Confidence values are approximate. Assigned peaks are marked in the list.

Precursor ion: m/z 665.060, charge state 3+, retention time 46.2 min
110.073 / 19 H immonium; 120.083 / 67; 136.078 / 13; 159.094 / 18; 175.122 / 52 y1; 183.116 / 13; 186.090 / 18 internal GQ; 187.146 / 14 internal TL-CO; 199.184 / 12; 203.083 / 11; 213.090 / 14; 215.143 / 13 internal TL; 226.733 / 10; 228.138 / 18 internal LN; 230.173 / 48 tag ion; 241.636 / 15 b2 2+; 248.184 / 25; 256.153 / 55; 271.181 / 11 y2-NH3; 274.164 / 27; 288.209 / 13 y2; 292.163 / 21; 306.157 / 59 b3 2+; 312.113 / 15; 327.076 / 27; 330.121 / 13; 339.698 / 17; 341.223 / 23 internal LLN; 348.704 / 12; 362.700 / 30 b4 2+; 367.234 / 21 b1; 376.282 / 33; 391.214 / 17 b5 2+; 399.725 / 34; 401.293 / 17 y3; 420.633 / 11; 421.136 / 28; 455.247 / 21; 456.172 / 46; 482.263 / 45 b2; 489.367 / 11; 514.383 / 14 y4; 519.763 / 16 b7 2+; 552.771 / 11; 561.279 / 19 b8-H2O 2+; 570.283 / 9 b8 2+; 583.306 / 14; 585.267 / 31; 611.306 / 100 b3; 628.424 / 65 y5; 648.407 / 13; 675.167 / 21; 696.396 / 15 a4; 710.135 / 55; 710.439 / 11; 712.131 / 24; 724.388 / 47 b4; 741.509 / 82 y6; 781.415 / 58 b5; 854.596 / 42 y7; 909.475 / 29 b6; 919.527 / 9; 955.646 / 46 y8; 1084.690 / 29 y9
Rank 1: [+229.1629]-HDELGQETLLNLLLR
ID confidence: 0.99
Modifications: a TMT 6/10/11-plex tag on the N-terminus
Bond coverage: 14 of 14
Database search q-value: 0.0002
Order not shown by the fragments: none

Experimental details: Taxonomy: Arabidopsis thaliana. Enzyme: trypsin. Tandem mass spectra were obtained on Q Exactive by means of HCD fragmentation.